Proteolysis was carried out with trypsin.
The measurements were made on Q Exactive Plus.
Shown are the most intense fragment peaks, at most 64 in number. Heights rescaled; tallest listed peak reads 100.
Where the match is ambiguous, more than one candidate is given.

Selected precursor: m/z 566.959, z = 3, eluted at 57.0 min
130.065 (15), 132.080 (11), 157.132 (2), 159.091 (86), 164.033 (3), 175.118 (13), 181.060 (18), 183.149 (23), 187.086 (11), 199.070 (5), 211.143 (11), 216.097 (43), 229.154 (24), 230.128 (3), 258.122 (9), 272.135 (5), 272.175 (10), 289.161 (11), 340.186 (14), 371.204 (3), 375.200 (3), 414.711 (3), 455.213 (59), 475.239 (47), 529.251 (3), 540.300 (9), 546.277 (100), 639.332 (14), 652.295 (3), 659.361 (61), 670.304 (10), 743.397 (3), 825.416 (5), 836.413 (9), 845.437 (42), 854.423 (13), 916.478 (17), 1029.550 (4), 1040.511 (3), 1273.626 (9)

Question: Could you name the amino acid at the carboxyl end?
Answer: R, arginine.

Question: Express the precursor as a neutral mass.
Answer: In daltons, 1697.855, from (m/z − 1.00728) × 3.

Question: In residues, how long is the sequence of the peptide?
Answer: 14 residues.

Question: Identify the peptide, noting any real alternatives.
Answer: SQPLEDIAWLAWNR
Confidence in the match: firm, 99%

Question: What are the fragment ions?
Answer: y1+ 175.118, y2+ 289.161, y3+ 475.239, y4+ 546.277, y5+ 659.361, y6+ 845.437, y7+ 916.478, y10+ 1273.626, b2+ 216.097, b6+ 670.304, b8+ 854.423, b9+ 1040.511, y2-NH3+ 272.135, y4-NH3+ 529.251, y6-NH3++ 414.711, b2-NH3+ 199.070, b6-H2O+ 652.295, b8-H2O+ 836.413, internal PL-CO 183.149, internal PL 211.143, internal AW-CO 230.128, internal AW 258.122, internal PLE 340.186, internal IAW 371.204, internal PLED 455.213, internal PLEDIA 639.332, W immonium 159.091

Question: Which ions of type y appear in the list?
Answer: y1, y2, y3, y4, y5, y6, y7 and y10.

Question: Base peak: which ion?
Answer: The ion y4+ gives the peak at m/z 546.277; it corresponds to the last 4 residues (AWNR), charge 1+.

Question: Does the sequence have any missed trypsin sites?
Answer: None present.